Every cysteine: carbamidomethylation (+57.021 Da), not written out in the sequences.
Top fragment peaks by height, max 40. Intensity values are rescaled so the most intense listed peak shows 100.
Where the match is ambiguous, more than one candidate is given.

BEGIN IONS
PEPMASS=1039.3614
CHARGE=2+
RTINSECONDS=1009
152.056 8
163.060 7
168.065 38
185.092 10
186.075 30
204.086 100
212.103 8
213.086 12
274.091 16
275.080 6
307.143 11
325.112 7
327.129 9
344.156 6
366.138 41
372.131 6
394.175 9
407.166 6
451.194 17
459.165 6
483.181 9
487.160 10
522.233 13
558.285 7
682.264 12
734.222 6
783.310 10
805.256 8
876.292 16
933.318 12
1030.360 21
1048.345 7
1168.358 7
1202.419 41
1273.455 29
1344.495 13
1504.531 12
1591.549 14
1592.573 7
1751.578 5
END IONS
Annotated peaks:
m/z 307.14: y2 +CK
m/z 394.18: y3 +S
m/z 451.19: y4 +G
m/z 522.23: y5 +A
m/z 682.26: y6 +C
m/z 783.31: y7 +T
m/z 1202.42: y11
m/z 1273.46: y12 +A
m/z 1344.50: y13 +A
m/z 1504.53: y14 +C
m/z 1591.55: y15 +S
m/z 1751.58: y16 +C
m/z 213.09: b2 +DP
m/z 327.13: b3 +N
m/z 487.16: b4 +C
m/z 734.22: b6 +SC
m/z 805.26: b7 +A
m/z 876.29: b8 +A
m/z 933.32: b9 +G
m/z 1048.35: b10 +D
m/z 185.09: a2
m/z 459.17: a4
m/z 212.10: internal-PN
m/z 275.08: internal-NC
m/z 372.13: internal-PNC
Top hit: DPNCSCAAGDSCTCAGSCK (99%)
Modified residues: only the fixed ones
Elemental formula: C74H120N26O34S5
Calculated monoisotopic mass: 2076.7064 Da
Mass error: +0.9 ppm
Share of listed intensity explained: 49%
Bond coverage: 15 of 18
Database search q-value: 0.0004
Precursor neutral mass: 2076.708 Da
Residues whose order the peaks leave open: D1-P2, S11-C12, C18-K19

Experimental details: Cleavage enzyme: trypsin. Acquired with HCD fragmentation.